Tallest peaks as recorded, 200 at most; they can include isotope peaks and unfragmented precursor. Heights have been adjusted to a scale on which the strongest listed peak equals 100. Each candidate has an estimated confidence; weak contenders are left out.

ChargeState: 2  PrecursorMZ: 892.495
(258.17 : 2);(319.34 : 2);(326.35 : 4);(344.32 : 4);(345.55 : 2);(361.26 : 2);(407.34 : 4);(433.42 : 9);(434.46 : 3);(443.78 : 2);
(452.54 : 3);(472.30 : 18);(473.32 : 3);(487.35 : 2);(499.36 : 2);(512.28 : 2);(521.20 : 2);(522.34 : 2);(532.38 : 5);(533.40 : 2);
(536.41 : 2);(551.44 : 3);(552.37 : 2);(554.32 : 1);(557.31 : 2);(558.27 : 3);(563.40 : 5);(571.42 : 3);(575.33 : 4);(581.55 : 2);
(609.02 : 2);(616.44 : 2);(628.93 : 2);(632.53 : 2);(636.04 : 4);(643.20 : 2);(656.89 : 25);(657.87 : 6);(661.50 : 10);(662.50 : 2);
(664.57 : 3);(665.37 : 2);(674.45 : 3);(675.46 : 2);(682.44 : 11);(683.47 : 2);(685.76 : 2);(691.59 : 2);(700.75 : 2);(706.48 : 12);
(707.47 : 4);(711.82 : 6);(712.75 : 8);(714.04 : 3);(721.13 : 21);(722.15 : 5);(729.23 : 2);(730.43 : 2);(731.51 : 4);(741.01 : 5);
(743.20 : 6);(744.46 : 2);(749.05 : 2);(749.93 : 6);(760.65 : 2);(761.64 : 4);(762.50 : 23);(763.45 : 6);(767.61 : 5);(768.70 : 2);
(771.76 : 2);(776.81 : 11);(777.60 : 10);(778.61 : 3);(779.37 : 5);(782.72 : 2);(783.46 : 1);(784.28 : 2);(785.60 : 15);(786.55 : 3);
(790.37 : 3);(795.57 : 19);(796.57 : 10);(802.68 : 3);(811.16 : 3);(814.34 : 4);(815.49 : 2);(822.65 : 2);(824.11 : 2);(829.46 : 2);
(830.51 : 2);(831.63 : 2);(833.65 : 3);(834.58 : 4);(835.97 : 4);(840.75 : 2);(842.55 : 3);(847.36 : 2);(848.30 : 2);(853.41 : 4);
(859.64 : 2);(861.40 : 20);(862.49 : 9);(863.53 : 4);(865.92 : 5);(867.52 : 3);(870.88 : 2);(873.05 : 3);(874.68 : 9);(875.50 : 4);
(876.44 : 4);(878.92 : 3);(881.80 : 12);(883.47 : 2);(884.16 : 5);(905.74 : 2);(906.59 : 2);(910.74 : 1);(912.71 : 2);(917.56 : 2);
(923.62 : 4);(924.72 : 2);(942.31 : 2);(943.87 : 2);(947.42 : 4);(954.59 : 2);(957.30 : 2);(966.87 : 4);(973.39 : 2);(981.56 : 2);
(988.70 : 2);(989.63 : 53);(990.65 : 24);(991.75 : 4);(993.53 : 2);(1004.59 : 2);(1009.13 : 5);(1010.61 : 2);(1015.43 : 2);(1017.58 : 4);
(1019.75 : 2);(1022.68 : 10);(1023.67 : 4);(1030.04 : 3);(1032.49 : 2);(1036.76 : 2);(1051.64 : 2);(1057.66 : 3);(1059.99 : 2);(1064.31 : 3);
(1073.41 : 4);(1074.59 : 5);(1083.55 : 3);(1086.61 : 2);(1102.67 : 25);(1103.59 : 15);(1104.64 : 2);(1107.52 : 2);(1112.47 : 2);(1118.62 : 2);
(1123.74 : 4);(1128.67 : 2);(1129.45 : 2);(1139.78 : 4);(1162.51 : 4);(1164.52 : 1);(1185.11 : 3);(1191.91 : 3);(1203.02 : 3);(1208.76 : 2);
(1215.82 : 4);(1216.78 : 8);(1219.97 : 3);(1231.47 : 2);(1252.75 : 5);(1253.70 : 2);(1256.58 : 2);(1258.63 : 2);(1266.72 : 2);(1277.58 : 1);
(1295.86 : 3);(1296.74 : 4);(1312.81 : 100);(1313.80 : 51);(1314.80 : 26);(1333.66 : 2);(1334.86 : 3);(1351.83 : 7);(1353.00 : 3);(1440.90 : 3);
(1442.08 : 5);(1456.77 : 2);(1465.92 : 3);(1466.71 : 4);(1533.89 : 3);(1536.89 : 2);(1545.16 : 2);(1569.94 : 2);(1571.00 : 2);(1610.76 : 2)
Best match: TLEQPIIQVTEVNATK - 99%
Theoretical neutral mass: 1782.9727 Da; Explained intensity: 53%; Backbone bonds with an ion: 13 of 15; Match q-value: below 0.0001; Observed mass: 1782.975 Da; Order not fixed by the main ion series: T1-L2, T15-K16
Annotation:
m/z 319.34: y3
m/z 433.42: y4
m/z 532.38: y5
m/z 661.50: y6
m/z 762.50: y7
m/z 861.40: y8
m/z 989.63: y9
m/z 1102.67: y10
m/z 1215.82: y11
m/z 1312.81: y12
m/z 656.89: y12(2+)
m/z 1440.90: y13
m/z 721.13: y13(2+)
m/z 785.60: y14(2+)
m/z 344.32: b3
m/z 472.30: b4
m/z 682.44: b6
m/z 795.57: b7
m/z 923.62: b8
m/z 1022.68: b9
m/z 1123.74: b10
m/z 1252.75: b11
m/z 1351.83: b12
m/z 1465.92: b13
m/z 1536.89: b14
m/z 744.46: y7-18
m/z 326.35: b3-18
m/z 551.44: b5-18
m/z 906.59: b8-17
m/z 1334.86: b12-17
m/z 767.61: a7
m/z 434.46: y4+i
m/z 473.32: b4+i
m/z 533.40: y5+i
m/z 662.50: y6+i
m/z 683.47: b6+i
m/z 763.45: y7+i
m/z 796.57: b7+i
m/z 862.49: y8+i
m/z 924.72: b8+i
m/z 990.65: y9+i
m/z 1023.67: b9+i
m/z 1103.59: y10+i
m/z 1253.70: b11+i
m/z 1313.80: y12+i
m/z 1353.00: b12+i

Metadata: The study covers Bathymodiolus thermophilus and Bathymodiolus azoricus. Recorded for this sample: material: gill tissue. The enzyme used for digestion was trypsin. Expect fragment mass errors of up to 0.5 m/z.